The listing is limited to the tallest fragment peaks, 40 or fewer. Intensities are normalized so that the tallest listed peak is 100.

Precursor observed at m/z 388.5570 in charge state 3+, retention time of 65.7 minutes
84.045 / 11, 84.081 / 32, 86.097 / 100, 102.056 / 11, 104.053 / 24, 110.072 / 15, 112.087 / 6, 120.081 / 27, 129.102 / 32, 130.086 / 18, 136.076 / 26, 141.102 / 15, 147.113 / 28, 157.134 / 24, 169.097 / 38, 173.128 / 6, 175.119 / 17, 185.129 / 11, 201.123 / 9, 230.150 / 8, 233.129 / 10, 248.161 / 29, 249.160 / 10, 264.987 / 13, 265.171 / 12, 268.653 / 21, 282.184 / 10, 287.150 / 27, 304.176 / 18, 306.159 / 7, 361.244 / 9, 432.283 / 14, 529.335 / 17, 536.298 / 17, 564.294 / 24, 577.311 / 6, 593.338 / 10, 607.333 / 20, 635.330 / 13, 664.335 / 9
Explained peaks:
mz,ion
147.113,y1
248.161,y2
361.244,y3
432.283,y4
529.335,y5
265.171,y5^2
304.176,b2
564.294,b4
635.330,b5
129.102,y1-18
130.086,y1-17
230.150,y2-18
287.150,b2-17
536.298,a4
607.333,a5
141.102,internal AP-28
157.134,internal AI-28
169.097,internal AP
185.129,internal AI
84.081,Imm-K-17
86.097,Imm-L/I
112.087,Imm-R-17
120.081,Imm-F
136.076,Imm-Y
Best candidate: FRPYAPAITK
Confidence in the match: 0.99
Next best: none
PTMs: none; Formula: C56H86N14O13; Theoretical neutral mass: 1162.6499 Da; Error: -0.6 ppm; Matched intensity: 75%; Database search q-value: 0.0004; Organism: Glycine max; Order taken from the database: F1-R2, P3-Y4

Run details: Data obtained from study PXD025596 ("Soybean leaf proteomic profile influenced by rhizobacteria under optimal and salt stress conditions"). Sample origin: Glycine max. Experimental condition: material: leaf; setting: growth chamber, vermiculite; time: 28 days after planting. The digesting enzyme was trypsin. Measurements were performed with Q Exactive HF as the instrument.